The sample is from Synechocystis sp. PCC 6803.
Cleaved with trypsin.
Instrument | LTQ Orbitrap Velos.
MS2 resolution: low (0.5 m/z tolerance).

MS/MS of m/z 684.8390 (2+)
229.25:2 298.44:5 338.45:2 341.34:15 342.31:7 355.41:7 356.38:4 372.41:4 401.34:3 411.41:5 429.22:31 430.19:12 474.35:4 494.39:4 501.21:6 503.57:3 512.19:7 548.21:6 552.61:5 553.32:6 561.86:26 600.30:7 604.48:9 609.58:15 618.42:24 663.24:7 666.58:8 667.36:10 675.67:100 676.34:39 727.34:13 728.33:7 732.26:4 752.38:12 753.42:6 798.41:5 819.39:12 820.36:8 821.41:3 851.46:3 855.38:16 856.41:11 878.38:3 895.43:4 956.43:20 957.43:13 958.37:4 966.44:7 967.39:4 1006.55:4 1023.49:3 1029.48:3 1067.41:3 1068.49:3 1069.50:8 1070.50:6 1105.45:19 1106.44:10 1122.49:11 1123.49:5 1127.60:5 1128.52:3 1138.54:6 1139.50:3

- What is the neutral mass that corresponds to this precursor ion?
  Evaluating 2 × (m/z − 1.00728) gives 1367.663 Da.

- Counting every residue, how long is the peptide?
  11 residues.

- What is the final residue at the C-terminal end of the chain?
  D = aspartate.

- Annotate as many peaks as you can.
  - y4, 474.35
- b4-17, 501.21
- b9^2, 561.86
- b5-17, 600.30
- b10^2, 618.42
- parent-18^2, 675.67
- b6, 732.26
- y6, 752.38
- y6 M+1, 753.42
- y7, 851.46
- b7-17, 878.38
- b7, 895.43
- b8-17, 1006.55
- b8, 1023.49
- b9-17, 1105.45
- b9-17 M+1, 1106.44
- b9, 1122.49
- b9 M+1, 1123.49
- y9, 1127.60
- y9 M+1, 1128.52

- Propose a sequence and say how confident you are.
  #1 QIM(+15.99)EVDYKVID, very high

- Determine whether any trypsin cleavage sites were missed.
  1, namely after K8.

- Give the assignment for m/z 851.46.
  The ion y7 gives the peak at m/z 851.46; it corresponds to the last 7 residues (VDYKVID), charge 1+.

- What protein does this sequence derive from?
  NAD(P)H-quinone oxidoreductase chain 5 (ndhF, Q55429), residues 625 to 635.